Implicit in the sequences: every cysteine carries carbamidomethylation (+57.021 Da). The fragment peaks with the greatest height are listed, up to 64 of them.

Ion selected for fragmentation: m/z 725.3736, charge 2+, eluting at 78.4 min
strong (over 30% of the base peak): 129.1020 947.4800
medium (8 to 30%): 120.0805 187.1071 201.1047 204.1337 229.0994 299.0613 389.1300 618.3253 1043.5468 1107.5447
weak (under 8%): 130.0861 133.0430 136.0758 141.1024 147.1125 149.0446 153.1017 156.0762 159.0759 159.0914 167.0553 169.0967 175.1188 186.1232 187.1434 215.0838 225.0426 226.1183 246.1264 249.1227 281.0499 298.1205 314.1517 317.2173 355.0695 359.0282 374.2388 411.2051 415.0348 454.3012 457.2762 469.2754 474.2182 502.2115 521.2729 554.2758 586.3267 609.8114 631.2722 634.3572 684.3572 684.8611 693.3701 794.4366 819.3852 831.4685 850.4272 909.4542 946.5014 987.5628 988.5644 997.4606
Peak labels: 147.1125 y1 +K; 204.1337 y2 +G; 317.2173 y3 +L; 374.2388 y4 +G; 521.2729 y5 +M(ox); 634.3572 y6 +L; 1107.5447 y10; 554.2758 y10++; 618.3253 y11++ +K; 129.1020 y1-H2O; 130.0861 y1-NH3; 186.1232 y2-H2O; 457.2762 y5-CH4SO; 831.4685 y8-CH4SO; 946.5014 y9-CH4SO; 1043.5468 y10-CH4SO; 586.3267 y11-CH4SO++; 609.8114 y11-NH3++; 187.1071 a2; 693.3701 parent-CH4SO++; 120.0805 imm(F)
Best hit: DVKPDNFLM(ox)GLGK 0.99
PTMs: oxidation on M9
Molecular formula: C64H104N16O20S
Matched intensity: 50%
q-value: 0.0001
Observed mass: 1448.733 Da

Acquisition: Biological source: Homo sapiens. Kinome profiling of an immortalized human Schwann cell line (02.3 2lambda) comparing a control line with three NF2 knockout clones generated by CRISPR-Cas9, to find kinases altered by NF2 loss in schwannoma models. Kinases were enriched by multiplexed inhibitor beads and measured by LC-MS/MS. Recorded for this sample: strain: hTERT ipn02.3 2lambda Schwann cell line; material: cultured Schwann cells; genotype: NF2 knockout; clone: NF2 knockout clone 3; medium: DMEM with 10% fetal bovine serum; extract: multiplexed kinase inhibitor bead (MIB) enrichment. Protease: trypsin. Which instrument and fragmentation? Q Exactive HF and HCD.